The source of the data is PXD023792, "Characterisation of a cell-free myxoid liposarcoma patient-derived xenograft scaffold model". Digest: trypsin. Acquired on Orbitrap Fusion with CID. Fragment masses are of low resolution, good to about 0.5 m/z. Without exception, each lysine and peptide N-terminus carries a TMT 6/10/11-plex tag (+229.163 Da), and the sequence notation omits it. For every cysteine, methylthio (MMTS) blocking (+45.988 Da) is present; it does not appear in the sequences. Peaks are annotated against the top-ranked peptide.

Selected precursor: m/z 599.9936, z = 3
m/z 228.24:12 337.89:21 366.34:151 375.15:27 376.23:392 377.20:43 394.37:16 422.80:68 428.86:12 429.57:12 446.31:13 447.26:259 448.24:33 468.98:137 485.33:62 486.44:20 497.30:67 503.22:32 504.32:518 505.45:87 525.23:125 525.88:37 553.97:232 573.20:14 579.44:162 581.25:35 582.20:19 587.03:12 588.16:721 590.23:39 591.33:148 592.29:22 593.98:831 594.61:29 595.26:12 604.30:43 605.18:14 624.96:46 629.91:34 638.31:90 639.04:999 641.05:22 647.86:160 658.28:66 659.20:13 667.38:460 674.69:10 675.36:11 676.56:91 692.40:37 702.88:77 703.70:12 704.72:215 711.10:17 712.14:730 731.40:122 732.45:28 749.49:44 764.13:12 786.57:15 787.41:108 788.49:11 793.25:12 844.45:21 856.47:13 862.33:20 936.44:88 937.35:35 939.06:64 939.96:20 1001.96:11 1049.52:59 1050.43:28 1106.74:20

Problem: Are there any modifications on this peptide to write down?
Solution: No.

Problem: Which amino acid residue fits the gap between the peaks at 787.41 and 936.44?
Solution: The observed gap, 149.03, agrees with the residue mass of cysteine (C) with methylthio (MMTS) blocking, 149.00.

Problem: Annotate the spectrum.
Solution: y1 +K at 376.23, y2 +A at 447.26, y3 +G at 504.32, y4 +S at 591.33, y5 +T at 692.40, y6 +G at 749.49, y6 2+ at 375.15, b5 at 787.41, b6 +C at 936.44, b6 2+ at 468.98, b7 +L at 1049.52, b7 2+ at 525.23, b8 2+ +G at 553.97, b9 2+ +T at 604.30, b10 2+ +S at 647.86, b11 2+ +G at 676.56, b12 2+ +A at 712.14, y6-H2O at 731.40, y6-H2O 2+ at 366.34, y7-H2O at 844.45, y7-H2O 2+ at 422.80, y8-H2O 2+ at 497.30, b10-H2O 2+ at 639.04, b11-H2O 2+ at 667.38, b12-H2O 2+ at 702.88, prec-H2O 3+ at 593.98, y1 isotope at 377.20, y2 isotope at 448.24, y3 isotope at 505.45, y4 isotope at 592.29, y6-H2O isotope at 732.45, b5 isotope at 788.49, b6 isotope at 937.35, b7 isotope at 1050.43

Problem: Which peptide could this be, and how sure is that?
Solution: EPLAFCLGTSGAK, probability 99%

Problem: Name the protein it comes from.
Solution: Long-chain fatty acid transport protein 1 (SLC27A1, Q6PCB7), residues 165 to 177.

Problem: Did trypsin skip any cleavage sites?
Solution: The peptide contains none.